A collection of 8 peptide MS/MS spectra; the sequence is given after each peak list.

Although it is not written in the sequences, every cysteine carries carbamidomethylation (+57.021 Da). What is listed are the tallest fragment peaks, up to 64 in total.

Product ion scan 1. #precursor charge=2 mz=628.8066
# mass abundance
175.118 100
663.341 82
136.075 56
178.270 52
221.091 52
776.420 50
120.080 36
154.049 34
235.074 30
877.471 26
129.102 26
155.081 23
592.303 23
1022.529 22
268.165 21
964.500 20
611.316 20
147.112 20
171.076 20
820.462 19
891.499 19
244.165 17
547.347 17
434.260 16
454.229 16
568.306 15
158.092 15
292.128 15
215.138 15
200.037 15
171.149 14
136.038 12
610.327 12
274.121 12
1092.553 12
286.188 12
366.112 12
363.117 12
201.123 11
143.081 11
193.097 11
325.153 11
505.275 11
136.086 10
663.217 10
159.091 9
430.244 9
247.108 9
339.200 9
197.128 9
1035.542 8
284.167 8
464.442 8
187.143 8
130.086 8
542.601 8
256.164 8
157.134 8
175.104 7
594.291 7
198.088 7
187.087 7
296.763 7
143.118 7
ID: SM[Oxidation]MACLLSSLK
Confidence: strong, 90%
Lower-ranked matches: none
Annotated peaks: y1-H2O 129.102; y1-NH3 130.086; y1 147.112; b2-CH4SO 171.076; b2 235.074; b3 366.112; y4 434.260; y5 547.347; y7 820.462; y8 891.499; y9 1022.529

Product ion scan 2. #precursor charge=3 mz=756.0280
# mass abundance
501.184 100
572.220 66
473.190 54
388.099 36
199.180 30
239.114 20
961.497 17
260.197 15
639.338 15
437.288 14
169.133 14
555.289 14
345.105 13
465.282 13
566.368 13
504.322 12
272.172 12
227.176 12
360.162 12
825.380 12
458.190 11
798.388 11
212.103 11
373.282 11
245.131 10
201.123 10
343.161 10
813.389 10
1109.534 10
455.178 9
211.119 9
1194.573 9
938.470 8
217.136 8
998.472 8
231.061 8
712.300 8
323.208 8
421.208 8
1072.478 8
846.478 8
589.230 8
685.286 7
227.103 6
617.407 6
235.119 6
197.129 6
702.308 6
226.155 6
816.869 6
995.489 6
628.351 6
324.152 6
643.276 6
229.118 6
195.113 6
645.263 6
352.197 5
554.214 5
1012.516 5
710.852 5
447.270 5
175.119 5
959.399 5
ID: MHFVHCFLPVAEGWPGEPR
Confidence: strong, 90%
Lower-ranked matches: none
Annotated peaks: y1 175.119; y2 272.172; y5 555.289; y7 798.388; b7 959.399; y9 998.472; b8 1072.478; y11 1194.573

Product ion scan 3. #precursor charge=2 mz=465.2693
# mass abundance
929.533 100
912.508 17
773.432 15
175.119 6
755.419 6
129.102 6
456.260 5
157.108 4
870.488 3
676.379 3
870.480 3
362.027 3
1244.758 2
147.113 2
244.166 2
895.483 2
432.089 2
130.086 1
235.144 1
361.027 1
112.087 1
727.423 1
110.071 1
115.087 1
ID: RPPKFER
Confidence: strong, 95%
Lower-ranked matches: none
Annotated peaks: imm(R-NH3) 112.087; y1-H2O 157.108; y1 175.119; prec-H2O 2+ 456.260; y5 676.379; a6 727.423; b6 755.419; y6 773.432; prec 929.533

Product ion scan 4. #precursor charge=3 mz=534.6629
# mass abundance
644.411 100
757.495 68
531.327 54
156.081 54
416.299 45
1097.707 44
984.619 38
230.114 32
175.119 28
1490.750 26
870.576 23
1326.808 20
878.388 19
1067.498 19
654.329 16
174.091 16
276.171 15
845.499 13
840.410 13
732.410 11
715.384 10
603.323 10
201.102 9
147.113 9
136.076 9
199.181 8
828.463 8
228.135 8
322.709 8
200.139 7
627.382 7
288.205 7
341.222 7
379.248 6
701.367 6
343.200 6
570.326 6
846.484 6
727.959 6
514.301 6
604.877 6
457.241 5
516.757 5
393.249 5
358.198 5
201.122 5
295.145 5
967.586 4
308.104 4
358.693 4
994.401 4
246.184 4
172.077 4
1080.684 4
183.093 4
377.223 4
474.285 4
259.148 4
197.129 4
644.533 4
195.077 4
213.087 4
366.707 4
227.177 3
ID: FKTQLNLLLDKLR
Confidence: very strong, 99%
Lower-ranked matches: none
Annotated peaks: y1 175.119; internal LL-CO 199.181; y3-NH3 2+ 200.139; internal LL 227.177; internal LN 228.135; internal TQ 230.114; b2-NH3 259.148; b2 276.171; y2 288.205; y5 2+ 322.709; internal TQL 343.200; b6-NH3 2+ 358.198; b6 2+ 366.707; b3 377.223; y6 2+ 379.248; y3 416.299; internal TQLN 457.241; y4-NH3 514.301; y4 531.327; y10-NH3 2+ 604.877; y5-NH3 627.382; y5 644.411; b6-NH3 715.384; y12 2+ 727.959; b6 732.410; y6 757.495; b7-NH3 828.463; b7 845.499; y7 870.576; y8-NH3 967.586; y8 984.619; y9-NH3 1080.684; y9 1097.707; y11 1326.808

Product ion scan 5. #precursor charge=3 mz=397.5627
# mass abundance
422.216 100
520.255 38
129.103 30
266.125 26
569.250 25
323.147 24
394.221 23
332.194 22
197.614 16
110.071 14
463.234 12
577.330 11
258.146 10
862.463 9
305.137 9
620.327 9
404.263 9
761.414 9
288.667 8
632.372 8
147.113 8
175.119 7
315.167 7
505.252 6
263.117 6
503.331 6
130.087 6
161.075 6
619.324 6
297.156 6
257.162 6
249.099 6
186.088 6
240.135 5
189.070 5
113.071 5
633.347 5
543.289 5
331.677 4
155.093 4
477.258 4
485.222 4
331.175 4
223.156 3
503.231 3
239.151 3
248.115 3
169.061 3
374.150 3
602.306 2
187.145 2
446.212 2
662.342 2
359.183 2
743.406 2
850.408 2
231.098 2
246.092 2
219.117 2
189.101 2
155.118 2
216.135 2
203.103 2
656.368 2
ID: SKLTEEVTKR
Confidence: strong, 90%
Lower-ranked matches: none
Annotated peaks: y1 175.119; b2 216.135; y3 404.263; y4 503.331; y5 632.372; y6-H2O 743.406; y6 761.414; y7 862.463

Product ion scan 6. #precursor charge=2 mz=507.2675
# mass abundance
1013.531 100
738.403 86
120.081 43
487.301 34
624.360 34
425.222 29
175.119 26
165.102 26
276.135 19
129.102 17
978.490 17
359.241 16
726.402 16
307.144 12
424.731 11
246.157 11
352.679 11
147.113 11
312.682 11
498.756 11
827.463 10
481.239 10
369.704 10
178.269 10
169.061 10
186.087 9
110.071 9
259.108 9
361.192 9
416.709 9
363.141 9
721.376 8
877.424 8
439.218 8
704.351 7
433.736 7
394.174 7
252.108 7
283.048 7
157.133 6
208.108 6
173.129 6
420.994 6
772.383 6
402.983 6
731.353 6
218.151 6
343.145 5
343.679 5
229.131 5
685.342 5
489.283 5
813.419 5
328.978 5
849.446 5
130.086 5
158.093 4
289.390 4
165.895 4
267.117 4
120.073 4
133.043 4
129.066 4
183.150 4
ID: FQNHQLAR
Confidence: very strong, 99%
Lower-ranked matches: none
Annotated peaks: imm(H) 110.071; imm(F) 120.081; y1-NH3 158.093; y1 175.119; y2-NH3 229.131; y2 246.157; internal NH 252.108; b2-NH3 259.108; b2 276.135; y5 2+ 312.682; y3 359.241; y6-NH3 2+ 361.192; y6 2+ 369.704; y7-NH3 2+ 425.222; y7 2+ 433.736; y4 487.301; prec-NH3 2+ 498.756; y5 624.360; y6-NH3 721.376; y6 738.403; prec 1013.531

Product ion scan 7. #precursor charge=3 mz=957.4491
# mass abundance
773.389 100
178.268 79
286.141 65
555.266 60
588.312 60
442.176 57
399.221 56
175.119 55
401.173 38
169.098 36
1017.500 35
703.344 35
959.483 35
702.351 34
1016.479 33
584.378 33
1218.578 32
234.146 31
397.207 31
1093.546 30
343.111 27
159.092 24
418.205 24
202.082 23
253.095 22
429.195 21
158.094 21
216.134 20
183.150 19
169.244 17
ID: GDLIILDHDTGEQVM[Oxidation]NSGWANGINER
Confidence: strong, 90%
Lower-ranked matches: none
Annotated peaks: y1-NH3 158.094; imm(W) 159.092; y1 175.119; internal NS 202.082; internal DH 253.095; b3 286.141; b4 399.221; y3-NH3 401.173; y3 418.205; y5 588.312; y6 702.351; y7 773.389; y8 959.483; y9 1016.479; b10 1093.546; b23-NH3 2+ 1218.578

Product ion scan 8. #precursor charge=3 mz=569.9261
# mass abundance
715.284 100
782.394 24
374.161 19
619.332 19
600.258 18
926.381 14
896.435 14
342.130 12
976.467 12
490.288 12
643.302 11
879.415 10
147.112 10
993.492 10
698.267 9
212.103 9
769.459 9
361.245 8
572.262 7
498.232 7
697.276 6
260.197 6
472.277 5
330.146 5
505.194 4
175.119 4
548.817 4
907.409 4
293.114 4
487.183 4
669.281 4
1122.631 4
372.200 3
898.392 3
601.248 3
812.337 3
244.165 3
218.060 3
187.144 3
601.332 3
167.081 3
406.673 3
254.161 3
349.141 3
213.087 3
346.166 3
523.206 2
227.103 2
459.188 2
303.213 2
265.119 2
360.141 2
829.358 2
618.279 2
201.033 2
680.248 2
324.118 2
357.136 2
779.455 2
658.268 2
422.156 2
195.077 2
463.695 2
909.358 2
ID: GCRPEDPNYEETIK
Confidence: very strong, 99%
Lower-ranked matches: none
Annotated peaks: y1 147.112; internal PN 212.103; internal DP 213.087; b2 218.060; b4-H2O 2+ 227.103; internal RP 254.161; y2 260.197; internal YE-CO 265.119; internal YE 293.114; internal PED-H2O 324.118; internal PED 342.130; a3 346.166; b6-H2O 2+ 349.141; b3-NH3 357.136; internal EET 360.141; y3 361.245; b3 374.161; b7 2+ 406.673; internal YEE 422.156; b8 2+ 463.695; y4-H2O 472.277; y4 490.288; internal RPED 498.232; internal YEET 523.206; a5 572.262; b5 600.258; y5 619.332; b6-H2O 697.276; b6 715.284; y6 782.394; b7 812.337; y7-NH3 879.415; y7 896.435; a8 898.392; b8-NH3 909.358; b8 926.381; y8-NH3 976.467; y8 993.492

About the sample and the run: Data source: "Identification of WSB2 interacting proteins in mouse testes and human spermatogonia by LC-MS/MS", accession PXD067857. The study's record names Homo sapiens and Mus musculus. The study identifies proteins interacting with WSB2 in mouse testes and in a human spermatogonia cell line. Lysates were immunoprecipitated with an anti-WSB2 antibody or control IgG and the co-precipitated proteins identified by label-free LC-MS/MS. Anti-WSB2 or IgG immunoprecipitation with Protein A Dynabeads, SDS elution, SDS-PAGE, in-gel reduction, alkylation and trypsin digestion, C18 StageTip cleanup; Orbitrap Fusion Lumos HCD, label-free quantification. Protein digestion was performed with trypsin. Recorded on Orbitrap Fusion Lumos. Where isotope peaks gave a fragment's charge, it was converted to its singly charged m/z.